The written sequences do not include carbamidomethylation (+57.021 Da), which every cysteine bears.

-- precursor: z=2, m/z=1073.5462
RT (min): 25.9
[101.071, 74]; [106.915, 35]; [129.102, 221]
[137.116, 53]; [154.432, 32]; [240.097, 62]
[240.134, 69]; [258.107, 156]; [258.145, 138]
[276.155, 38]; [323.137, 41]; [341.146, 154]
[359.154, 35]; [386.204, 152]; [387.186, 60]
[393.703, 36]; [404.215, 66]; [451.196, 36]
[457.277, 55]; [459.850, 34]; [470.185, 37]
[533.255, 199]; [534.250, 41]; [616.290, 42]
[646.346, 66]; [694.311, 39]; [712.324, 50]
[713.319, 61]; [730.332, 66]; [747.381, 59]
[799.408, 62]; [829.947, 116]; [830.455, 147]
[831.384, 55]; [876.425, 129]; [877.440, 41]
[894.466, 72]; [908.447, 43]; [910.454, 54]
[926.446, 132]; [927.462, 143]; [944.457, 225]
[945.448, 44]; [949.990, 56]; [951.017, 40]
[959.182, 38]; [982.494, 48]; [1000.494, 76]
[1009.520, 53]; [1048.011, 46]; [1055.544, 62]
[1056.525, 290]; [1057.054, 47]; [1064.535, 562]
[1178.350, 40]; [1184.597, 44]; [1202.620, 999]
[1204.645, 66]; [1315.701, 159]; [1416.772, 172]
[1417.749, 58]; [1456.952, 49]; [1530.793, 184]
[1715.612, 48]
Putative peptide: ETQEKNTLPTKETIEQEK, 0.95; or EQTEKNTLPTKETIEQEK, 0.05
These differ by one swap of neighbours.
PTMs: none | Elemental formula: C90H152N24O36 | Monoisotopic mass: 2145.0801 Da | Error: -1.1 ppm | Intensity explained: 73% | Bond coverage: 13 of 17 | From protein: Thymosin beta-10 (TMSB10, P63313) | Order not shown by the fragments: E1-Q3, P9-K11
Fragment matches, taking the likeliest candidate: y2 +EK 276.155, y3 +Q 404.215, y4 +E 533.255, y5 +I 646.346, y6 +T 747.381, y7 +E 876.425, y10 +PTK 1202.620, y11 +L 1315.701, y13 +NT 1530.793, y14(2+) +K 829.947, y15(2+) +E 894.466, b3 +ETQ 359.154, b5 +EK 616.290, b6 +N 730.332, b7 +T 831.384, b8 +L 944.457, b17(2+) 1000.494, y1-H2O 129.102, y2-H2O 258.145, y3-H2O 386.204, y3-NH3 387.186, y10-H2O 1184.597, y16-NH3(2+) 949.990, b3-H2O 341.146, b4-H2O 470.185, b6-H2O 712.324, b8-H2O 926.446, b16-NH3(2+) 927.462, p-H2O(2+) 1064.535, QE-H2O internal 240.097, QE internal 258.107, KNTL internal 457.277, imm(Q) 101.071, y14(2+)+i 830.455

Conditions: The sample material stems from Homo sapiens. The sample: material: cell lysate; method: SILAC, Q Exactive; silac pair: MCF-10A vs MCF-7. Which fragmentation method? HCD.